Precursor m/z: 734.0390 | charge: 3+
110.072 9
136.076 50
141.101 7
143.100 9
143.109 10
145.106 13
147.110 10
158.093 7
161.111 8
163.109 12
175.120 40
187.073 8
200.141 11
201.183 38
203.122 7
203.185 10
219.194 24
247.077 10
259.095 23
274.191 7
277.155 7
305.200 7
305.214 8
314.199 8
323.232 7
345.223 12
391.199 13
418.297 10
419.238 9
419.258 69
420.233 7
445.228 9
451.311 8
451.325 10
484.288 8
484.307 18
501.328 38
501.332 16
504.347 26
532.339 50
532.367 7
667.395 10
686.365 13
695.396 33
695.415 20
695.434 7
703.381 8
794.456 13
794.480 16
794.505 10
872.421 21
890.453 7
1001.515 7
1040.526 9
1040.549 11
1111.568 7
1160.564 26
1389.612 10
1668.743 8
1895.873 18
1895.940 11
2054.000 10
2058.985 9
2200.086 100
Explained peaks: 175.12 = y1 | 501.33 = y4 | 703.38 = y6 | 445.23 = y8(2+) | 1160.56 = y11 | 1668.74 = y15 | 419.26 = b1 | 532.34 = b2 | 695.40 = b3 | 794.48 = b4 | 1040.55 = b6 | 1111.57 = b7 | 158.09 = y1-17 | 314.20 = y2-17 | 484.31 = y4-17 | 686.37 = y6-17 | 872.42 = y8-17 | 1389.61 = y13-17 | 504.35 = a2 | 667.40 = a3 | 2200.09 = precursor | 187.07 = internal DA | 247.08 = internal MD | 277.16 = internal LY | 136.08 = immonium Y | 305.21 = intact tag
Top hit: [+304.2054]-NLYVMDAAEGESN[+0.9840]GLRR (very strong, 99%)
Molecular formula: C85[13C]7H150N27[15N]O32S
Theoretical neutral mass: 2199.0897 Da
Precursor error: +2.5 ppm
Explained intensity: 58%
Bond coverage: 10 of 16
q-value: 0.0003

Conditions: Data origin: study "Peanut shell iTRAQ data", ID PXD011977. In terms of species, the sample is from Arachis hypogaea. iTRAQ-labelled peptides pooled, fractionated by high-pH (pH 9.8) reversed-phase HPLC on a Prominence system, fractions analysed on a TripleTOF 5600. Experimental condition: run type: fraction series; material: shell; extract: high-pH reversed-phase peptide fraction; itraq channels: mixed treatment conditions. Digestion was done with trypsin. Acquisition instrument: TripleTOF 5600.